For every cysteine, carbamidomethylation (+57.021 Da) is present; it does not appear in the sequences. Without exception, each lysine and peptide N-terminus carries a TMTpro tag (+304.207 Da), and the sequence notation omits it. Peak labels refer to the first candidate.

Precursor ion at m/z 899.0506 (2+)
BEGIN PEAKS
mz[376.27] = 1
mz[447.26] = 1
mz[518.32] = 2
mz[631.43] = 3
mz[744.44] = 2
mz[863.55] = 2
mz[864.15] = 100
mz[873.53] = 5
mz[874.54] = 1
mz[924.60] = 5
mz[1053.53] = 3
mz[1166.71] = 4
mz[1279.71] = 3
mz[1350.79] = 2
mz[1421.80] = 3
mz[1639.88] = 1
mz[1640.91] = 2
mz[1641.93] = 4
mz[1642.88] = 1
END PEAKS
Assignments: 924.60 y10 | 1053.53 y11 +E | 1166.71 y12 +L | 1279.71 y13 +L | 1350.79 y14 +A | 1421.80 y15 +A | 376.27 b1 +A | 447.26 b2 +A | 518.32 b3 +A | 631.43 b4 +L | 744.44 b5 +L | 873.53 b6 +E | 874.54 b6 isotope
Proposed peptides:
1) AAALLEPAAVVAAAVR (90%)
Chemical formula: C75[13C]7H142N20[15N]2O22
Theoretical neutral mass: 1796.0845 Da
Error: +1.2 ppm
Matched intensity: 24%
Backbone bonds with an ion: 6 of 15
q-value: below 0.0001
Measured neutral mass: 1796.087 Da
Order not fixed by the main ion series: P7-R16

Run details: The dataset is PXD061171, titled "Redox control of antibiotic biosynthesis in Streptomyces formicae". Species sampled: Streptomyces formicae. Sample conditions: material: whole-cell biomass; medium: SFM agar; time: 5 days growth. The protease used was trypsin. Spectra were recorded on Orbitrap Eclipse using CID fragmentation. The fragment scans are low resolution (about ±0.5 m/z).